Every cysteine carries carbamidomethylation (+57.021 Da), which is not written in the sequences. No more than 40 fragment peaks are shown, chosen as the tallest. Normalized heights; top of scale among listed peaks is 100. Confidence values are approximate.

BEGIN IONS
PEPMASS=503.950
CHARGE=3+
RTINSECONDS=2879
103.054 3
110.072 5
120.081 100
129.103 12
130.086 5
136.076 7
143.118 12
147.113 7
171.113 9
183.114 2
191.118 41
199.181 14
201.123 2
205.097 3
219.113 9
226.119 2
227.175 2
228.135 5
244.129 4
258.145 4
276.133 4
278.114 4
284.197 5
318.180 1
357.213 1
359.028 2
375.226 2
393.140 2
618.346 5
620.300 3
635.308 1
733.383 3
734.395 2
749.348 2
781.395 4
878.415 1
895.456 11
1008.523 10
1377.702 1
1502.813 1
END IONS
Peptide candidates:
#1 AFGLIINYDKVEK, 99%
PTMs: none; Chemical formula: C71H112N16O20; Matched intensity: 91%; Bond coverage: 8 of 12; From protein: Endo-1,4-beta-xylanase (TPE_0521, S5ZKA9); Position in protein: 93-105; Neutral mass: 1508.828 Da; Residues whose order the peaks leave open: A1-F2, D9-K10, V11-E12
Identified fragments: 147.11 y1 | 375.23 y3 | 618.35 y5 | 781.40 y6 | 895.46 y7 | 1008.52 y8 | 219.11 b2 | 276.13 b3 | 129.10 y1-H2O | 130.09 y1-NH3 | 258.15 y2-H2O | 357.21 y3-H2O | 878.42 y7-NH3 | 191.12 a2 | 143.12 int(GL-CO) | 171.11 int(GL) | 199.18 int(LI-CO) | 205.10 int(FG) | 227.18 int(LI) | 228.14 int(IN) | 244.13 int(DK) | 278.11 int(NY) | 284.20 int(GLI) | 318.18 int(FGL) | 393.14 int(NYD) | 120.08 F immonium | 136.08 Y immonium

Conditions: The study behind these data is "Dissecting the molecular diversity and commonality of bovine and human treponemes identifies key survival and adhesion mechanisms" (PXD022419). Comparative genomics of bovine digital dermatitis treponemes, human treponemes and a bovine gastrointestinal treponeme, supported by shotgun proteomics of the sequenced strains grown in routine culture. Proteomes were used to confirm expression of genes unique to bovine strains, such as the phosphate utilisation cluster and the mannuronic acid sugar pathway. The sample was digested using trypsin. Instrument: Q Exactive.